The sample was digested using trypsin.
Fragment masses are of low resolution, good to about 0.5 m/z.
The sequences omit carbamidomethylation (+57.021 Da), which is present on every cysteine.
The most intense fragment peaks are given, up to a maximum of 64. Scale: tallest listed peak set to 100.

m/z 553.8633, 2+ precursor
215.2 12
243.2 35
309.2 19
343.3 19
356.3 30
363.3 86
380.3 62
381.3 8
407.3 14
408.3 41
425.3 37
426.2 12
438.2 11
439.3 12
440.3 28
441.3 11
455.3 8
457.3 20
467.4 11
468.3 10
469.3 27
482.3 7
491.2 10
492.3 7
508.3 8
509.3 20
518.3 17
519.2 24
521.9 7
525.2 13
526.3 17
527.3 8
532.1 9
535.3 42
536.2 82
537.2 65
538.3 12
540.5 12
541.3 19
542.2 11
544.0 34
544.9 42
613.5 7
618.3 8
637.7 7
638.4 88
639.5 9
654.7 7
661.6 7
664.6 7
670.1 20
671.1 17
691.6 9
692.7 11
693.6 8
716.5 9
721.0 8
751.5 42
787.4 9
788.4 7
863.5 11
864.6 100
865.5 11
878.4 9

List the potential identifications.
IEILPALLPK 0.99

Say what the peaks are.
a2 = 215.2; b2 = 243.2; b3 = 356.3; b4 = 469.3; y5 = 541.3; parent-H2O++ = 544.9; y6 = 638.4; y6 iso1 = 639.5; y7 = 751.5; b8 = 863.5; y8 = 864.6; y8 iso1 = 865.5

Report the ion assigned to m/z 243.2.
The ion observed at m/z 243.2 is b2. It represents the first 2 residues (IE), charge 1+.